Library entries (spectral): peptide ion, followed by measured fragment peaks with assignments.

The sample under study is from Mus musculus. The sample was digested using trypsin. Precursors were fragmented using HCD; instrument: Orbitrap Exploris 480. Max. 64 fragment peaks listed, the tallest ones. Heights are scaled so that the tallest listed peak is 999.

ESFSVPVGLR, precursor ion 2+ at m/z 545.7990
110.071 82
120.081 426 imm(F)
127.087 213
129.102 64
130.065 29
132.081 37
136.076 171
141.102 25
143.118 27 internal-GL-CO
147.113 34
159.092 74
159.113 52 internal-SV-CO
171.077 38
171.113 42 internal-GL
175.119 117 y1
183.150 51
187.087 73
187.109 42 internal-SV
189.086 53 a2
199.072 62 b2-H2O
199.181 31
207.114 48 internal-SF-CO
211.145 33
215.139 26
217.080 45 b2
217.099 50 internal-SF-H2O
235.110 41 internal-SF
235.145 45
258.161 179
263.140 28
271.177 82 y5^2+
286.156 309
300.133 28
333.189 29
345.226 30 y3
346.140 63 b3-H2O
383.217 25
385.224 40
405.179 34
415.162 190
433.170 99 b4-H2O
486.233 43
514.233 38
524.323 32 y5-NH3
536.800 26 p-H2O^2+
541.349 999 y5
559.283 223
640.414 94 y6
677.364 29
688.358 74
706.352 292
727.448 267 y7
759.395 41
805.422 453
839.437 25
874.528 117 y8
875.508 39
879.401 60
880.418 35
952.513 26
988.457 83
991.504 44
992.495 24
1087.529 31
Posterior probability: 0.99

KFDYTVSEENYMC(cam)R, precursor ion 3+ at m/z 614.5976
110.071 206
120.081 137 imm(F)
129.102 320
136.076 841 imm(Y)
147.113 118
175.119 323 y1
189.087 150 internal-SE-CO
199.072 147 internal-SE-H2O
200.103 135
217.082 279 internal-SE
228.133 215
241.082 100
272.123 160
289.160 168
311.136 160
318.124 125 y2-NH3
335.150 491 y2
355.126 119
387.167 129
391.198 110 b3
426.222 180
466.190 974 y3
471.219 113
487.767 207
518.282 198
539.305 139
554.261 219 b4
572.822 685
622.356 508
629.254 764 y4
637.296 546 b5-H2O
655.308 489 b5
676.368 225
677.381 252
677.876 323
678.369 198
686.386 197
721.902 527
722.406 528
726.246 180
728.397 297
736.366 225 b6-H2O
743.296 999 y5
754.390 400
777.421 261
782.341 103
785.926 185
823.395 175 b7-H2O
841.416 146 b7
843.422 111
854.331 172 y6-H2O
855.314 335 y6-NH3
872.339 505 y6
873.329 199
970.461 195 b8
974.530 190
984.366 142
1001.372 191
1071.375 224
1088.403 348
1099.499 175 b9
1116.518 139
1144.632 174
1213.538 145 b10
Posterior probability: 0.99